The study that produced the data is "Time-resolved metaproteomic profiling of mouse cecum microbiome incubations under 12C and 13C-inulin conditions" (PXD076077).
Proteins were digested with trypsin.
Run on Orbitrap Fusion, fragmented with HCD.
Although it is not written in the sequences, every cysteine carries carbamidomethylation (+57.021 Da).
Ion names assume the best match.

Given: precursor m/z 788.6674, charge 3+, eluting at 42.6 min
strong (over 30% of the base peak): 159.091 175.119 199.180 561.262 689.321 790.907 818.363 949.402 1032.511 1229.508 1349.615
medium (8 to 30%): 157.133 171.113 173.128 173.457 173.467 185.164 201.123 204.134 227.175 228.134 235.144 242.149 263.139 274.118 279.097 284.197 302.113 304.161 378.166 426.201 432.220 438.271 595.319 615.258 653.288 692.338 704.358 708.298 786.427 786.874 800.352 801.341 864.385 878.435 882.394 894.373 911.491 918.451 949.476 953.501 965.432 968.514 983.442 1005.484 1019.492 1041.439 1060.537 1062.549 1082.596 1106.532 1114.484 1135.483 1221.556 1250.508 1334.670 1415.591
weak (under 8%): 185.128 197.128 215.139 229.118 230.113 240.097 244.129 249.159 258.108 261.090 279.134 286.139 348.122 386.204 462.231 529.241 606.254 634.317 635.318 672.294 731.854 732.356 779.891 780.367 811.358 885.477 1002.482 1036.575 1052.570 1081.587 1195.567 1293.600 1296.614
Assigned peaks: W immonium = 159.091, b2 = 171.113, y1 = 175.119, int GTA = 230.113, int EQ-H2O = 240.097, int EQ = 258.108, int ME = 261.090, int DW-CO = 274.118, b3 = 286.139, int DW = 302.113, y2 = 304.161, int TMD = 348.122, y3 = 432.220, y4 = 561.262, b12-H2O++ = 606.254, b12++ = 615.258, b6 = 653.288, y5-NH3 = 672.294, y5 = 689.321, b13++ = 708.298, y6-H2O = 800.352, y6-NH3 = 801.341, b8 = 811.358, y6 = 818.363, b9-H2O = 864.385, b9 = 882.394, y7 = 949.402, b10-H2O = 965.432, b10 = 983.442, b11 = 1114.484, y8 = 1135.483, b12 = 1229.508, y9 = 1250.508, b13 = 1415.591
Shortlist:
1. IGDTHEGTATMDWMEQEQER	99%
Precursor error: +0.4 ppm | Explained intensity: 47% | Backbone bonds with an ion: 15 of 19 | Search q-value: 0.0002 | Observed mass: 2362.980 Da | Order not fixed by the main ion series: I1-G2, T4-E6, G7-T8
Probable second peptide in the scan: ILGADTSVDLEETGR/2 at m/z 788.40, with b2 = 227.175, b3 = 284.197, y4 = 462.231, y6 = 704.358, y8 = 918.451, y9 = 1005.484, y10 = 1106.532, y11 = 1221.556, y13 = 1349.615